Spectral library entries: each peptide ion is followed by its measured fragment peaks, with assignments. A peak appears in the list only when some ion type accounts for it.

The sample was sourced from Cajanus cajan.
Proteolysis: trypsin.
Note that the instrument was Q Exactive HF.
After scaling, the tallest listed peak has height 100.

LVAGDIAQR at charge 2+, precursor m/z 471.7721
-----
(143.1181, 3) <int VA-CO>
(158.0924, 2) <y1-NH3>
(171.1128, 2) <int VA>
(175.1190, 14) <y1>
(185.1288, 2) <int IA>
(185.1650, 50) <a2>
(200.1029, 2) <int AQ>
(213.1598, 14) <b2>
(244.0932, 5) <int AGD>
(286.1515, 5) <y2-NH3>
(303.1761, 2) <y2>
(357.1867, 3) <y3-NH3>
(374.2146, 7) <y3>
(428.2146, 2) <int DIAQ>
(487.2988, 35) <y4>
(585.2994, 1) <y5-NH3>
(602.3245, 4) <y5>
(659.3470, 21) <y6>
(713.3564, 4) <y7-NH3>
(730.3845, 100) <y7>
(829.4528, 10) <y8>
-----
Est. probability: 99%

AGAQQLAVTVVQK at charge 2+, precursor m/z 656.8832
-----
(130.0864, 30) <y1-NH3>
(147.1130, 46) <y1>
(200.1031, 73) <b3>
(201.1237, 13) <int VT>
(228.1347, 22) <int VQ>
(257.1246, 35) <int QQ>
(257.1606, 25) <y2-H2O>
(258.1450, 42) <y2-NH3>
(275.1713, 41) <y2>
(311.1352, 20) <b4-NH3>
(328.1612, 45) <b4>
(371.2292, 23) <int AVTV>
(374.2397, 58) <y3>
(456.2194, 15) <b5>
(473.3089, 31) <y4>
(548.3315, 14) <y10-H2O++>
(574.3558, 59) <y5>
(673.4240, 49) <y6>
(744.4620, 100) <y7>
(857.5458, 84) <y8>
(968.5745, 19) <y9-NH3>
(985.6065, 36) <y9>
-----
Est. probability: 99%

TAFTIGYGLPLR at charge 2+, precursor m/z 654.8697
-----
(136.0757, 13) <Y immonium>
(145.0971, 14) <a2>
(173.0924, 18) <b2>
(175.1188, 12) <y1>
(183.1494, 2) <int LP-CO>
(187.1441, 7) <int TI-CO>
(197.1286, 4) <int TI-H2O>
(211.1438, 3) <int LP>
(215.1389, 11) <int TI>
(219.1124, 2) <int AF>
(221.1287, 3) <int FT-CO>
(231.1124, 12) <int FT-H2O>
(249.1233, 13) <int FT>
(302.1489, 4) <b3-H2O>
(320.1602, 9) <b3>
(368.2296, 18) <y3-NH3>
(385.2554, 14) <y3>
(403.1969, 14) <b4-H2O>
(421.2100, 3) <b4>
(498.3366, 2) <y4>
(555.3616, 19) <y5>
(718.4243, 16) <y6>
(775.4460, 100) <y7>
(888.5314, 35) <y8>
(989.5768, 27) <y9>
(1136.6448, 17) <y10>
-----
Est. probability: 99%

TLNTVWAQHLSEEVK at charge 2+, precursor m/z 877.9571
-----
(130.0861, 9) <y1-NH3>
(147.1127, 17) <y1>
(159.0915, 8) <W immonium>
(187.1441, 55) <a2>
(188.1029, 10) <int NT-CO>
(198.0873, 20) <int NT-H2O>
(215.1390, 29) <b2>
(216.0976, 27) <int NT>
(228.1342, 7) <int LN>
(246.1810, 11) <y2>
(251.1499, 4) <int HL>
(297.1553, 4) <int NTV-H2O>
(311.1711, 4) <b3-H2O>
(315.1646, 4) <int NTV>
(329.1816, 16) <b3>
(357.2126, 3) <y3-H2O>
(375.2229, 3) <y3>
(412.2178, 31) <b4-H2O>
(430.2295, 20) <b4>
(450.2455, 3) <int AQHL>
(511.2875, 18) <b5-H2O>
(523.2388, 3) <int WAQH>
(591.2977, 27) <y5>
(613.8113, 10) <y10++>
(704.3823, 21) <y6>
(770.8888, 4) <y13++>
(841.4417, 28) <y7>
(951.4882, 4) <y8-H2O>
(952.4711, 19) <y8-NH3>
(969.5022, 16) <y8>
(1040.5372, 50) <y9>
(1164.6105, 4) <b10>
(1208.6025, 3) <y10-H2O>
(1226.6149, 100) <y10>
(1325.6797, 21) <y11>
(1426.7194, 12) <y12>
(1509.7191, 8) <b13>
(1540.7714, 11) <y13>
-----
Est. probability: 99%

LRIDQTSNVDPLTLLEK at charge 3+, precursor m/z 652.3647
-----
(130.0864, 7) <y1-NH3>
(147.1131, 9) <y1>
(183.1492, 16) <int PL-CO>
(186.1238, 9) <int NV-CO>
(202.0820, 9) <int SN>
(211.1442, 11) <int PL>
(214.1184, 4) <int NV>
(215.1391, 11) <int LT>
(227.1762, 4) <int LL>
(229.1182, 8) <int ID>
(253.1659, 12) <b2-NH3>
(258.1448, 8) <y2-H2O>
(270.1921, 4) <b2>
(276.1550, 9) <y2>
(294.1806, 16) <int PLT-H2O>
(312.1923, 20) <int PLT>
(355.2023, 5) <b6-H2O++>
(389.2392, 13) <y3>
(398.7190, 10) <b7-H2O++>
(407.2602, 23) <y7++>
(425.2763, 14) <int PLTL>
(427.2197, 5) <int DPLT>
(498.3035, 45) <b4>
(502.3234, 15) <y4>
(538.3603, 4) <int PLTLL>
(603.3726, 25) <y5>
(626.3612, 38) <b5>
(667.4018, 8) <int PLTLLE>
(699.4168, 5) <a6>
(709.3999, 12) <b6-H2O>
(716.4583, 15) <y6>
(727.4086, 25) <b6>
(775.4110, 14) <b14-NH3++>
(786.4471, 9) <a7>
(796.4293, 18) <b7-H2O>
(813.5085, 100) <y7>
(814.4409, 17) <b7>
(900.4895, 12) <a8>
(911.4630, 4) <b8-NH3>
(928.4891, 59) <b8>
(1027.6021, 4) <y9>
(1125.5554, 8) <b10-NH3>
(1141.6464, 5) <y10>
(1142.5748, 14) <b10>
-----
Est. probability: 99%